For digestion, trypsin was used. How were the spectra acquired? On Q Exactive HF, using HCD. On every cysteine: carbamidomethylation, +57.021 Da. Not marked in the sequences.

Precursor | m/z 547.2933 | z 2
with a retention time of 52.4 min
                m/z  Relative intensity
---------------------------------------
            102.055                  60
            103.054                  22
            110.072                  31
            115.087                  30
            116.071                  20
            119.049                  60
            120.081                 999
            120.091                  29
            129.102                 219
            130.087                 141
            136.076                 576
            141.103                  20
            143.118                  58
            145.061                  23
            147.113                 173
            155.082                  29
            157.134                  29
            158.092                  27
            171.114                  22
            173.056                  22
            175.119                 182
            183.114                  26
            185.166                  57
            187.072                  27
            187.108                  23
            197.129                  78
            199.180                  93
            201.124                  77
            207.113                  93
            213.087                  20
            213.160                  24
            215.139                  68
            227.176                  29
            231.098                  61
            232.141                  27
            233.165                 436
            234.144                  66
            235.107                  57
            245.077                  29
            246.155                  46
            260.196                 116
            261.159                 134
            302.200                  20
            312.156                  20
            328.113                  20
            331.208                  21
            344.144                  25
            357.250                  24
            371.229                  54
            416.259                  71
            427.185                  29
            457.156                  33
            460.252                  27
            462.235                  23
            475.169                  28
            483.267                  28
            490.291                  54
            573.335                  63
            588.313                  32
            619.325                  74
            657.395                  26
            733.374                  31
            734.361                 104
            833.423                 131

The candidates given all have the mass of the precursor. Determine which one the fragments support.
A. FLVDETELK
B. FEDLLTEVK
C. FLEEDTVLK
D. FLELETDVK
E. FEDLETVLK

(A)
b and y ions matched: 7 for A, 1 for B, 4 for C, 4 for D and 2 for E.

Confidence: 99%
Peak annotations: immonium E = 102.055 | immonium F = 120.081 | y1-H2O = 129.102 | y1-NH3 = 130.087 | y1 = 147.113 | internal LV-CO = 185.166 | internal ET-H2O = 213.087 | internal LV = 213.160 | internal ET = 231.098 | a2 = 233.165 | internal DE = 245.077 | y2 = 260.196 | b2 = 261.159 | internal VDE = 344.144 | y3-H2O = 371.229 | internal DETE = 475.169 | y4 = 490.291 | y5 = 619.325 | y6 = 734.361 | y7 = 833.423